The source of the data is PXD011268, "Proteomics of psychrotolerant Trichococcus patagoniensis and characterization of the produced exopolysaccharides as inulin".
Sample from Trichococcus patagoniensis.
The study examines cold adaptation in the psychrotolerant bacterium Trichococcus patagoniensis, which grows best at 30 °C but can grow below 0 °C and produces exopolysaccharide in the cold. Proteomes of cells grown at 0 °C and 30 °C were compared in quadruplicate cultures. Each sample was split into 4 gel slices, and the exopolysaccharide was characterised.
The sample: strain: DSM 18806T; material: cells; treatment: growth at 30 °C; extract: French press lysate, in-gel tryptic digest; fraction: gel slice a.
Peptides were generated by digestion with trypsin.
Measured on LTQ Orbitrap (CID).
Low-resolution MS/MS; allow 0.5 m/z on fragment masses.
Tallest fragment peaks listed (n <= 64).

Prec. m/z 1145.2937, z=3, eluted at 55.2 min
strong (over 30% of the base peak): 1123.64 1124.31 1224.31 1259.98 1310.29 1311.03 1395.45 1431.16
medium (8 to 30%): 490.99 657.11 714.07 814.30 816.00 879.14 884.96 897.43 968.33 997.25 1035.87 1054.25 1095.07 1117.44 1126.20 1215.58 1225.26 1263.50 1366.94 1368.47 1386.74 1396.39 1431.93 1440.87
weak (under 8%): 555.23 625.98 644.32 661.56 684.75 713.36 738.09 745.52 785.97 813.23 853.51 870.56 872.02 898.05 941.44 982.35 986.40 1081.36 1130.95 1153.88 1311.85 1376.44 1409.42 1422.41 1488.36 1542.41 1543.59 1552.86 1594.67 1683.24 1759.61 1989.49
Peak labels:
y10: 1123.64
y13 +GST: 1368.47
y13++: 684.75
y14++ +G: 713.36
y19++: 997.25
y24++: 1259.98
y25++ +T: 1310.29
y26++ +L: 1366.94
y27++ +G: 1395.45
y28++ +A: 1431.16
y29++ +D: 1488.36
b15++: 785.97
a15: 1542.41
y20++ or b31+++: 1054.25
y23-NH3++ or y23-H2O++: 1215.58
y11 or y23++: 1224.31
y27-NH3++ or y27-H2O++: 1386.74
Peptide matches:
  QAMKDAGLTAPEIDEIILVGGSTRIPAVIEAVR: 90%
Modifications: none; Calculated monoisotopic mass: 3432.8650 Da; Matched intensity: 52%; Backbone bonds with an ion: 11 of 32; Source protein: Chaperone protein DnaK (dnaK, A0A2T5ILN3); Species: Trichococcus patagoniensis; Observed mass: 3432.859 Da; Order not shown by the fragments: Q1-K4, A10-D14, I16-V19, G21-T23, R24-R33